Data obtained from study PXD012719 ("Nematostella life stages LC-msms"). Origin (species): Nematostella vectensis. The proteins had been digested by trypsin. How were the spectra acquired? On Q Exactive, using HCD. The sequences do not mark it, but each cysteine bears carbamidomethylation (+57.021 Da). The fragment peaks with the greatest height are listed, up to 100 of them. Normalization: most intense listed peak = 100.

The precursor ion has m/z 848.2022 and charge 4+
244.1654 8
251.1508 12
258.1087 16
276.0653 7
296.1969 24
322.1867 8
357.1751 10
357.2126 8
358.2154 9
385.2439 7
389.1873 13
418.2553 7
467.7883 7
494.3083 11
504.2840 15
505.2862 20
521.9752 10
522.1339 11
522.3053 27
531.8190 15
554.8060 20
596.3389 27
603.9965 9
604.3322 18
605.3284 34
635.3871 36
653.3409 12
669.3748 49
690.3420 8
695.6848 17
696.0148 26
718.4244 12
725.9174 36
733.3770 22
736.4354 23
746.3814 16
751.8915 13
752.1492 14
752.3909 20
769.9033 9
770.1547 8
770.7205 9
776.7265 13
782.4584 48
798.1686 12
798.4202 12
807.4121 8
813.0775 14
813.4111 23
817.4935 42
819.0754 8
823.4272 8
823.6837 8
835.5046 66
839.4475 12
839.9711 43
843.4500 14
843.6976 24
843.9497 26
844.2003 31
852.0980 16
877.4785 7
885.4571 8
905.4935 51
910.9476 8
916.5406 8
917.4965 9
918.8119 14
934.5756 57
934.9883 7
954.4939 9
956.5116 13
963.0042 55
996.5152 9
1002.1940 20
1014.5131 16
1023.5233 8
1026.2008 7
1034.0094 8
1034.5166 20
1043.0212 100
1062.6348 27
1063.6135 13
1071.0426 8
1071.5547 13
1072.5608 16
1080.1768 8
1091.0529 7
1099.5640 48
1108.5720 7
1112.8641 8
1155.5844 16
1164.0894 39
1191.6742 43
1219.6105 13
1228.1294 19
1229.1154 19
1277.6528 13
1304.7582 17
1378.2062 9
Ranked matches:
1. VTLAHLTVVQELCDM(+15.99)DLLK(+42.01)TPEHFPIRR | uncertain
2. VTLAHLTVVQELCDMDLLK(+42.01)TPEHFP(+15.99)IRR | outside chance
3. VTLAHLTVVQELCDMDLLK(+42.01)TP(+15.99)EHFPIRR | outside chance
4. VTLAHLTVVQELCDMDLLK(+42.01)TPEH(+15.99)FPIRR | outside chance
The peaks do not settle the modification site.
Matched peaks (top candidate): b3-H2O (296.1969) | internal LAH (322.1867) | internal VQE (357.1751) | internal FPI (358.2154) | b4 (385.2439) | b8^2 (418.2553) | b9^2 (467.7883) | a5 (494.3083) | b5 (522.3053) | b10^2 (531.8190) | b11^2 (596.3389) | y14^3 (604.3322) | b6 (635.3871) | y16^3 (696.0148) | y11^2 (718.4244) | b7 (736.4354) | y25^4 (769.9033) | y25^4 isotope (770.1547) | y18^3 (776.7265) | y26^4 (798.1686) | y26^4 isotope (798.4202) | b8-H2O (817.4935) | y27^4 (823.4272) | y27^4 isotope (823.6837) | b8 (835.5046) | p-H2O^4 (843.6976) | p-NH3^4 (843.9497) | p-NH3^4 isotope (844.2003) | y21^3 (885.4571) | b9 (934.5756) | y15-H2O^2 (954.4939) | y25^3 (1026.2008) | b18^2 (1034.5166) | b10 (1062.6348) | b27^3 (1072.5608) | y17-H2O^2 (1091.0529) | y18-H2O^2 (1155.5844) | b11 (1191.6742) | y19-H2O^2 (1219.6105) | b12 (1304.7582) | y22^2 (1378.2062)